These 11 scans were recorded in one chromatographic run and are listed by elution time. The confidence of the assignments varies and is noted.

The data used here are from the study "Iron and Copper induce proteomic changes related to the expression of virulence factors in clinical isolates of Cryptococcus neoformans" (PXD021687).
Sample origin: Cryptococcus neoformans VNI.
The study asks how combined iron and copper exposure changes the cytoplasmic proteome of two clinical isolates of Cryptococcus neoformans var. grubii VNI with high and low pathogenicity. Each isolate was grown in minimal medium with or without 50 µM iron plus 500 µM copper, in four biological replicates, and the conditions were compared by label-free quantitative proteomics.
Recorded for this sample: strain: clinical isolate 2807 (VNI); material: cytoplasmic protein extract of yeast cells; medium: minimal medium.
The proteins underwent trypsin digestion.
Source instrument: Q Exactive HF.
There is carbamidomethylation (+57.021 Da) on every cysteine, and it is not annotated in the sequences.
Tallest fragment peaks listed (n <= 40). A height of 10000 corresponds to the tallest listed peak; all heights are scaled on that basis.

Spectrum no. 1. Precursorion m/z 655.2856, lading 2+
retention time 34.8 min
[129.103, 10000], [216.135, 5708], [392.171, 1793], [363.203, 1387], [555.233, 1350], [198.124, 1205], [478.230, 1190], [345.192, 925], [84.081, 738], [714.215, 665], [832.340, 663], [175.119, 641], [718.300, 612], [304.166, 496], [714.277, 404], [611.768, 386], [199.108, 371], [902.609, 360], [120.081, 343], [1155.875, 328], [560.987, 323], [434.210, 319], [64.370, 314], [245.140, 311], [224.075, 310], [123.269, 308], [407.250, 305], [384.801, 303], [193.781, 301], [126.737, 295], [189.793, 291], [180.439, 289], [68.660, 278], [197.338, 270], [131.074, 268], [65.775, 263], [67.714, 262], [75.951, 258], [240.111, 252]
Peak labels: 175.119 -> y1, 392.171 -> y3, 555.233 -> y4, 718.300 -> y5, 832.340 -> y6, 611.768 -> y9²⁺, 216.135 -> b2, 363.203 -> b3, 478.230 -> b4, 198.124 -> b2-H2O, 199.108 -> b2-NH3, 345.192 -> b3-H2O, 84.081 -> K-NH3 immonium, 120.081 -> F immonium
Putative peptide: SKFDNYYGCR [99%]
Elemental formula: C57H80N16O18S | Protein: Adenosylhomocysteinase (CNAG_00886, J9VRJ9) | Location: 186-195 | Precursor neutral mass: 1308.557 Da | Order not shown by the fragments: G8-C9

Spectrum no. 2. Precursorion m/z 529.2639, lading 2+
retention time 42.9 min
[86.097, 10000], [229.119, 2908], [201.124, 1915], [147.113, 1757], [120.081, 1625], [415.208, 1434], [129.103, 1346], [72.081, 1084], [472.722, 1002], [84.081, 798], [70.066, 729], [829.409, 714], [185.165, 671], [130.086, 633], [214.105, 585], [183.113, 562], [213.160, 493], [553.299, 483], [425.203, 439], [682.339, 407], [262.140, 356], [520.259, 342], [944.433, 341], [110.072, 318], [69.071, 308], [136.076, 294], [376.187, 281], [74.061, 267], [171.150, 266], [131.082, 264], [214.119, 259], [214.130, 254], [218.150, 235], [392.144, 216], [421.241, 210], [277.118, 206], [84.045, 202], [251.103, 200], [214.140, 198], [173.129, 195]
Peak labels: 147.113 -> y1, 262.140 -> y2, 425.203 -> y3, 553.299 -> y4, 682.339 -> y5, 829.409 -> y6, 415.208 -> y6²⁺, 944.433 -> y7, 472.722 -> y7²⁺, 229.119 -> b2, 376.187 -> b3, 129.103 -> y1-H2O, 130.086 -> y1-NH3, 201.124 -> a2, 520.259 -> parent-H2O²⁺, 277.118 -> int. FE, 392.144 -> int. DFE, 84.045 -> E-H2O immonium, 84.081 -> K-NH3 immonium, 86.097 -> L/I immonium, 120.081 -> F immonium, 136.076 -> Y immonium
Putative peptide: IDFEKYDK [99%]
Elemental formula: C49H72N10O16 | Protein: Phosphomannomutase (CNAG_05351, J9VWB9) | Location: 163-170 | Precursor neutral mass: 1056.513 Da | Order not shown by the fragments: none

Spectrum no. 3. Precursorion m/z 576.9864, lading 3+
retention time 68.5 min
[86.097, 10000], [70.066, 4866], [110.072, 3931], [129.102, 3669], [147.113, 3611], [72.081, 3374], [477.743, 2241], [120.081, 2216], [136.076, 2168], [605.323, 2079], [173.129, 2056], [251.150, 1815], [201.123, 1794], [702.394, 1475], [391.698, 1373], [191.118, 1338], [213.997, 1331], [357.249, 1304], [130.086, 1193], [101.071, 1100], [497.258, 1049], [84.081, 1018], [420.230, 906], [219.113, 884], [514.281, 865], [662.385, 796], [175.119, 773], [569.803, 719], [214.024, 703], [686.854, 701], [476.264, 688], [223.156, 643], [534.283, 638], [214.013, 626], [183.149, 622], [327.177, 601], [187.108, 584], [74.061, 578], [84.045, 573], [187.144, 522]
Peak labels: 147.113 -> y1, 74.061 -> y1²⁺, 357.249 -> y3, 662.385 -> y6, 514.281 -> y9²⁺, 702.394 -> b6, 420.230 -> b7²⁺, 477.743 -> b8²⁺, 534.283 -> b9²⁺, 569.803 -> b10²⁺, 605.323 -> b11²⁺, 686.854 -> b12²⁺, 129.102 -> y1-H2O, 130.086 -> y1-NH3, 120.081 -> b2-NH3²⁺, 191.118 -> int. FA-CO, 219.113 -> int. FA, 70.066 -> P immonium, 72.081 -> V immonium, 84.045 -> E-H2O immonium, 84.081 -> K-NH3 immonium, 86.097 -> L/I immonium, 110.072 -> H immonium, 136.076 -> Y immonium
Putative peptide: VREFAVHDIAAYPIK [99%]
Elemental formula: C81H125N21O21 | Protein: Heat shock 70kDa protein 4 (CNAG_06208, J9W2T4) | Location: 390-404 | Precursor neutral mass: 1727.937 Da | Order not shown by the fragments: V1-V6, P13-I14

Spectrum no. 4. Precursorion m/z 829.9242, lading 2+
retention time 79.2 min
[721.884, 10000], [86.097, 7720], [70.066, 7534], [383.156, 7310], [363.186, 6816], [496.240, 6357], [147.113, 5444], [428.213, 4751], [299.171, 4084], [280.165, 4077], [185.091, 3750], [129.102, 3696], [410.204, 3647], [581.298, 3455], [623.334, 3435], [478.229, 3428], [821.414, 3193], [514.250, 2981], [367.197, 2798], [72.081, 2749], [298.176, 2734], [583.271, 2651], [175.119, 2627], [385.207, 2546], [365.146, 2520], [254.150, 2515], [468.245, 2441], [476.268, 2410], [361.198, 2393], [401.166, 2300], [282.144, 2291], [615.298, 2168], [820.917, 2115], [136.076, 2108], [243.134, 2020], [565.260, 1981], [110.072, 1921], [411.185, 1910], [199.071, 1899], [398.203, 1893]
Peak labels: 147.113 -> y1, 363.186 -> y3, 476.268 -> y4, 623.334 -> y5, 721.884 -> y13²⁺, 401.166 -> b4, 514.250 -> b5, 129.102 -> y1-H2O, 199.071 -> b2-H2O, 383.156 -> b4-H2O, 496.240 -> b5-H2O, 583.271 -> b6-H2O, 820.917 -> parent-H2O²⁺, 821.414 -> parent-NH3²⁺, 185.091 -> int. SP, 280.165 -> int. PSI-H2O, 298.176 -> int. PSI, 299.171 -> int. IAN, 385.207 -> int. SPSI, 70.066 -> P immonium, 86.097 -> L/I immonium, 110.072 -> H immonium
Putative peptide: ESPSISIANHFLSEK [99%]
Elemental formula: C73H115N19O25 | Protein: UDP-glucose 6-dehydrogenase (CNAG_04969, J9VR87) | Location: 349-363 | Precursor neutral mass: 1657.834 Da | Order not shown by the fragments: E1-S2, P3-S4, S6-H10, S13-E14

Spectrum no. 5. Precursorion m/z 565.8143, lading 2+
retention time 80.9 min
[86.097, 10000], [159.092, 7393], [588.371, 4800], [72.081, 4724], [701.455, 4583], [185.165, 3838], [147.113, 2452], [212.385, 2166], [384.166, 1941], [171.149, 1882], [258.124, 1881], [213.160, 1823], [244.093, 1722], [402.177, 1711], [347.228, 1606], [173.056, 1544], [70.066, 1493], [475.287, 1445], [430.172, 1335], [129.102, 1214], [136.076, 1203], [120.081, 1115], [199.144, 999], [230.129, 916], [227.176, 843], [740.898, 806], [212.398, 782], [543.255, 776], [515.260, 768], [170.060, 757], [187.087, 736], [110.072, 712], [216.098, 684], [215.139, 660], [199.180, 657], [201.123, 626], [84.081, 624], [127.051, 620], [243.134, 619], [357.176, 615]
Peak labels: 147.113 -> y1, 347.228 -> y3, 475.287 -> y4, 588.371 -> y5, 701.455 -> y6, 173.056 -> b2, 244.093 -> b3, 430.172 -> b4, 543.255 -> b5, 129.102 -> y1-H2O, 216.098 -> a3, 402.177 -> a4, 515.260 -> a5, 199.180 -> int. LI-CO, 201.123 -> int. TV, 227.176 -> int. LI, 230.129 -> int. AW-CO, 258.124 -> int. AW, 72.081 -> V immonium, 84.081 -> K-NH3 immonium, 86.097 -> L/I immonium, 159.092 -> W immonium
Putative peptide: GDAWLIQTVK [99%]
Elemental formula: C52H83N13O15 | Protein: NADH dehydrogenase [ubiquinone] flavoprotein 1, mitochondrial (CNAG_01287, J9VT05) | Location: 73-82 | Precursor neutral mass: 1129.614 Da | Order not shown by the fragments: G1-D2, T8-V9

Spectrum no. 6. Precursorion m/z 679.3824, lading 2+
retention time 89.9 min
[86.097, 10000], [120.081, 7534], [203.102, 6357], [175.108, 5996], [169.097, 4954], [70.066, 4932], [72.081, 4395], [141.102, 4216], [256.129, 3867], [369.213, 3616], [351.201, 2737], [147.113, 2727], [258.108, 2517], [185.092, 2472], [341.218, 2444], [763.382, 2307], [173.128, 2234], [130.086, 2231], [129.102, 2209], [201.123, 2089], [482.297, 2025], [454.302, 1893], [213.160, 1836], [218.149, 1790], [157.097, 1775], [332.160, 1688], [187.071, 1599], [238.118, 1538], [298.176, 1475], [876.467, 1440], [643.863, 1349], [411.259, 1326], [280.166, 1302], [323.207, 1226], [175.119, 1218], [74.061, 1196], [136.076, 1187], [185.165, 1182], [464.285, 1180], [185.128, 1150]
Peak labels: 147.113 -> y1, 763.382 -> y7, 876.467 -> y8, 643.863 -> y12²⁺, 169.097 -> b2, 256.129 -> b3, 369.213 -> b4, 482.297 -> b5, 129.102 -> y1-H2O, 130.086 -> y1-NH3, 238.118 -> b3-H2O, 351.201 -> b4-H2O, 464.285 -> b5-H2O, 141.102 -> a2, 341.218 -> a4, 454.302 -> a5, 157.097 -> int. PS-CO, 173.128 -> int. SI-CO, 185.092 -> int. PS, 185.128 -> int. AL, 201.123 -> int. SI, 280.166 -> int. PSI-H2O, 298.176 -> int. PSI, 411.259 -> int. PSIL, 70.066 -> P immonium, 74.061 -> T immonium, 86.097 -> L/I immonium
Putative peptide: APSILLDTSALEK [99%]
Elemental formula: C60H104N14O21 | Protein: Proteasome subunit alpha type (CNAG_03941, J9VJ64) | Location: 56-68 | Precursor neutral mass: 1356.750 Da | Order not shown by the fragments: D7-E12

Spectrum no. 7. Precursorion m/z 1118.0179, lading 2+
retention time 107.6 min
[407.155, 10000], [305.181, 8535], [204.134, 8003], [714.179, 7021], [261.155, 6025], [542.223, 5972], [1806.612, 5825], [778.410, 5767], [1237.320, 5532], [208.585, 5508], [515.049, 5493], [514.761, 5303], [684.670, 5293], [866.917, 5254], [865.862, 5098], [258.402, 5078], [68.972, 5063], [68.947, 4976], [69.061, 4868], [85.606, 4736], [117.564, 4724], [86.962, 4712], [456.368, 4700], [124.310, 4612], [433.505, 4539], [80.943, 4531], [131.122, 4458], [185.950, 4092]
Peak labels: 204.134 -> y2, 305.181 -> y3, 407.155 -> b3
Putative peptide: YENYGSTIWSPLDSGM(+15.99)LTGK [60%]
Precursor neutral mass: 2234.021 Da

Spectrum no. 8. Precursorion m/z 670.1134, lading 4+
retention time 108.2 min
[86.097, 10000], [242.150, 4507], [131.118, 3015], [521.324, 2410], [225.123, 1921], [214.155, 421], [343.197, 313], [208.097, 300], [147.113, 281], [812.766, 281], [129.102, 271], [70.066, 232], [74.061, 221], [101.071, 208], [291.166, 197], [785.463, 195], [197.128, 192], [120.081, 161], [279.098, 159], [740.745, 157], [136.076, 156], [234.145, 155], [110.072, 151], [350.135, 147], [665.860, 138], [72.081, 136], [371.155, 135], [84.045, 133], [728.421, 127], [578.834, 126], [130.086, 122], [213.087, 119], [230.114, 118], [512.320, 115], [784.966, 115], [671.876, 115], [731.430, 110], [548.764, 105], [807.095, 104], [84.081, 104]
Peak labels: 147.113 -> y1, 74.061 -> y1²⁺, 234.145 -> y2, 291.166 -> y3, 521.324 -> y10²⁺, 578.834 -> y11²⁺, 671.876 -> y12²⁺, 728.421 -> y13²⁺, 784.966 -> y14²⁺, 740.745 -> y20³⁺, 812.766 -> y22³⁺, 242.150 -> b2, 343.197 -> b3, 129.102 -> y1-H2O, 130.086 -> y1-NH3, 512.320 -> y10-H2O²⁺, 225.123 -> b2-NH3, 214.155 -> a2, 665.860 -> parent-NH3⁴⁺, 230.114 -> int. QT, 70.066 -> P immonium, 84.045 -> E-H2O immonium, 84.081 -> K-NH3 immonium, 86.097 -> L/I immonium, 101.071 -> Q immonium, 110.072 -> H immonium, 785.463 -> y14²⁺ M+1
Putative peptide: LQTDGTENHLILWDLRPIGLTGSK [90%]
Elemental formula: C119H193N33O37 | Protein: Serine hydroxymethyltransferase (CNAG_04601, J9VY95) | Location: 353-376 | Precursor neutral mass: 2676.424 Da | Order not shown by the fragments: L1-Q2, G5-L10, L15-T21

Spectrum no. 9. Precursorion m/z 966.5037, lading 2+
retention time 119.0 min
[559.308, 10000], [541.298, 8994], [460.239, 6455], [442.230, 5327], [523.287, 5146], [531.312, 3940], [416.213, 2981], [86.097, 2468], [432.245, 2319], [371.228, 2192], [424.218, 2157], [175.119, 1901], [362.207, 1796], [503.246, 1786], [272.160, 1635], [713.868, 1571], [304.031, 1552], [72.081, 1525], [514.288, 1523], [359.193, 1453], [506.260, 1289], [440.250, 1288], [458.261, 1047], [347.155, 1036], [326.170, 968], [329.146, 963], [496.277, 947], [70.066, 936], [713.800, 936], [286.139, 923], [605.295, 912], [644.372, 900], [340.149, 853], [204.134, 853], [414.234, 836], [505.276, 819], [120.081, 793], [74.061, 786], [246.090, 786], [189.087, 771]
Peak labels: 204.134 -> y2, 416.213 -> y4, 503.246 -> y5, 189.087 -> b2, 347.155 -> b4, 460.239 -> b5, 559.308 -> b6, 329.146 -> b4-H2O, 442.230 -> b5-H2O, 541.298 -> b6-H2O, 74.061 -> a1, 432.245 -> a5, 531.312 -> a6, 272.160 -> int. TGL, 326.170 -> int. VPE, 359.193 -> int. STGL, 371.228 -> int. TGLV, 496.277 -> int. PEVLG, 70.066 -> P immonium, 72.081 -> V immonium, 86.097 -> L/I immonium, 120.081 -> F immonium
Putative peptide: TSTGLVPEVLGFEVSPDGK [90%]
Elemental formula: C86H138N20O30 | Protein: protein-ribulosamine 3-kinase (CNAG_02542, J9VPD5) | Location: 66-84 | Precursor neutral mass: 1930.993 Da | Order not shown by the fragments: T1-S2, T3-G4, P7-V14, P16-D17, G18-K19

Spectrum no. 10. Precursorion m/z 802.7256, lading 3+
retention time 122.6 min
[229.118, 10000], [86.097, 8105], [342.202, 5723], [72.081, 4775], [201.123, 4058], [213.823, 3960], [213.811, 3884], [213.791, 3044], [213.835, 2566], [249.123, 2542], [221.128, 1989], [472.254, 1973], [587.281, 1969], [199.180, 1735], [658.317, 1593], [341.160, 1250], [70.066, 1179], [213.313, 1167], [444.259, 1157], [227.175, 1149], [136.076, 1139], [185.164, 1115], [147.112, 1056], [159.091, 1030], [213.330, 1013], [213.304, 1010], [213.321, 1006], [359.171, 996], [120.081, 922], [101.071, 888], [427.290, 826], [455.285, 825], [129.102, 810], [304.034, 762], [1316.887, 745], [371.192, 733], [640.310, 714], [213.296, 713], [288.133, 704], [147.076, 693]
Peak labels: 147.112 -> y1, 229.118 -> b2, 342.202 -> b3, 455.285 -> b4, 129.102 -> y1-H2O, 201.123 -> a2, 427.290 -> a4, 199.180 -> int. II-CO, 221.128 -> int. TF-CO, 227.175 -> int. II, 249.123 -> int. TF, 72.081 -> V immonium, 86.097 -> L/I immonium, 101.071 -> Q immonium, 120.081 -> F immonium
Putative peptide: VEIIQDLENMM(+15.99)ATHIQTFEK [40%] / VEIIQDLENM(+15.99)MATHIQTFEK [20%]
Precursor neutral mass: 2405.155 Da

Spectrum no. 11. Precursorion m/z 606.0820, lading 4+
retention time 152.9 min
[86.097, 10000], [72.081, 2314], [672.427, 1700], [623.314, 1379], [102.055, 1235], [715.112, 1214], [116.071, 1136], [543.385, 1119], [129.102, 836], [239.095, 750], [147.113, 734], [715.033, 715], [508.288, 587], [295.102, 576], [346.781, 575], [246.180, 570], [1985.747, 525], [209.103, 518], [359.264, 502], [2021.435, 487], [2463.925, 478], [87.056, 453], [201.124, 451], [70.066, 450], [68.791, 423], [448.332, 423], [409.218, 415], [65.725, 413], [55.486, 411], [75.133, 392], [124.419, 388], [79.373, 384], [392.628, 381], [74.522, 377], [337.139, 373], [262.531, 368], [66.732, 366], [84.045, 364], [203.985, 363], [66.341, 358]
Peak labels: 147.113 -> y1, 246.180 -> y2, 359.264 -> y3, 543.385 -> y5, 672.427 -> y6, 209.103 -> b2, 409.218 -> b4, 508.288 -> b5, 623.314 -> b6, 129.102 -> y1-H2O, 201.124 -> int. TV, 70.066 -> P immonium, 72.081 -> V immonium, 84.045 -> E-H2O immonium, 86.097 -> L/I immonium, 87.056 -> N immonium, 102.055 -> E immonium
Putative peptide: HATVVDEPIKDM(+15.99)LGNIEALLVK [90%]
Elemental formula: C107H181N27O34S | Protein: Fatty acid synthase subunit beta, fungi type (CNAG_02099, J9VVH4) | Location: 1078-1099 | Precursor neutral mass: 2420.299 Da | Order not shown by the fragments: H1-A2, T3-V4, E7-I16, A18-L19